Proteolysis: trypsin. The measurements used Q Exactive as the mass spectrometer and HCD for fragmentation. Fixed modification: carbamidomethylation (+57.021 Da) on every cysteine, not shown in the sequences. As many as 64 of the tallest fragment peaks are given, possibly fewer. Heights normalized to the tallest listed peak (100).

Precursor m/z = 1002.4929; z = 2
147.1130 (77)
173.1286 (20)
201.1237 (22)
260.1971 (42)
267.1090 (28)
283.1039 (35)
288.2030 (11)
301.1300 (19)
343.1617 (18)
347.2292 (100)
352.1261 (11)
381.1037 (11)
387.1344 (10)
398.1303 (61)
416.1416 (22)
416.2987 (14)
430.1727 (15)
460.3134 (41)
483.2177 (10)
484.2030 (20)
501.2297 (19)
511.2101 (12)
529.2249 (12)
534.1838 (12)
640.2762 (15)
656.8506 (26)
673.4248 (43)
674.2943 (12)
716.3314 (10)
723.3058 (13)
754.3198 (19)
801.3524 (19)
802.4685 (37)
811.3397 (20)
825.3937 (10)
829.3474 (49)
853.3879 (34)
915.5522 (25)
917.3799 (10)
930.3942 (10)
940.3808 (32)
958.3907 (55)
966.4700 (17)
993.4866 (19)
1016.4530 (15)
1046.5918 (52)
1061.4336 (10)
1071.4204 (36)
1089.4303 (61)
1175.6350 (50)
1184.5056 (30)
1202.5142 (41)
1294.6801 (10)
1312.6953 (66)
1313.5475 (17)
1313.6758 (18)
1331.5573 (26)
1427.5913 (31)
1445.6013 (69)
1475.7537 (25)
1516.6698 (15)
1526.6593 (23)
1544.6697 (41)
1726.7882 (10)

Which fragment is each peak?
{"y(1) +K": 147.11, "y(2) +L": 260.20, "y(3) +S": 347.23, "y(4) +I": 460.31, "y(7) +GGV": 673.42, "y(8) +E": 802.47, "y(9) +I": 915.55, "y(10) +M": 1046.59, "y(11) +E": 1175.64, "y(12) +H": 1312.70, "y(12)^2+": 656.85, "y(13) +Y": 1475.75, "b(4)": 416.14, "b(5) +L": 529.22, "b(7) +YH": 829.35, "b(8) +E": 958.39, "b(9) +M": 1089.43, "b(10) +I": 1202.51, "b(11) +E": 1331.56, "b(13) +GG": 1445.60, "b(13)^2+": 723.31, "b(14) +V": 1544.67, "y(12)-H2O": 1294.68, "b(3)-H2O": 283.10, "b(4)-H2O": 398.13, "b(5)-H2O": 511.21, "b(7)-H2O": 811.34, "b(8)-H2O": 940.38, "b(9)-H2O": 1071.42, "b(10)-H2O": 1184.51, "b(11)-H2O": 1313.55, "b(13)-H2O": 1427.59, "b(14)-H2O": 1526.66, "b(16)-H2O": 1726.79, "a(5)": 501.23, "a(7)": 801.35, "a(8)": 930.39, "a(9)": 1061.43, "a(14)": 1516.67, "precursor-H2O^2+": 993.49, "int IS-CO": 173.13, "int IS": 201.12, "int HE": 267.11, "int YH": 301.13, "int NDL": 343.16, "int YHE": 430.17}

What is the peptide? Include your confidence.
EGNDLYHEMIEGGVISLK, high, 99%

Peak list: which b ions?
b4, b5, b7, b8, b9, b10, b11, b13 and b14.